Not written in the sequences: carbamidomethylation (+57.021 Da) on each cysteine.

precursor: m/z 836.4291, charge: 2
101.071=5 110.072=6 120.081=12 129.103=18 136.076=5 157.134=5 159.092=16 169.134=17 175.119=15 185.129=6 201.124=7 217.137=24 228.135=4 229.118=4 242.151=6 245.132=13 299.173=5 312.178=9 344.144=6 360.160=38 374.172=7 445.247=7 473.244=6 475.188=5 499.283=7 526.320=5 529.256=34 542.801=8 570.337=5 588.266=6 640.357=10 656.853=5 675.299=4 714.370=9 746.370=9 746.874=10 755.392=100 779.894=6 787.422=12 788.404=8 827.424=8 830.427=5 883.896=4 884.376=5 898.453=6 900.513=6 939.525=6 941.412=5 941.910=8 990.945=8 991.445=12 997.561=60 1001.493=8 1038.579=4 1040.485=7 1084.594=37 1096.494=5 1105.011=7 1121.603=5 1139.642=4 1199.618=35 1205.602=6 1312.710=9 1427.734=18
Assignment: LMDLDSPLFNTLHR (very high)
Modified residues: none
Precursor mass error: -0.8 ppm
Observed mass: 1670.844 Da
What each peak is: {"Imm-H": 110.07, "Imm-F": 120.08, "y1": 175.12, "int. DL-CO": 201.12, "a2": 217.14, "int. DL": 229.12, "b2": 245.13, "y2": 312.18, "int. DLD": 344.14, "b3": 360.16, "a4": 445.25, "b4": 473.24, "int. MDLD": 475.19, "y8++": 499.28, "y4": 526.32, "y9++": 542.80, "b5": 588.27, "y5": 640.36, "y11++": 656.85, "b6": 675.30, "y12++": 714.37, "y13++": 779.89, "y6": 787.42, "prec-H2O++": 827.42, "y7": 900.51, "y8": 997.56, "y9": 1084.59, "y10": 1199.62, "y11": 1312.71, "y12": 1427.73}

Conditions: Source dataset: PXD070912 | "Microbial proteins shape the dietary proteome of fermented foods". Sample conditions: material: tempeh; extract: SDS lysate, S-Trap tryptic peptides. Digestion protease: trypsin. MS/MS on Orbitrap Exploris 480, fragmentation by HCD.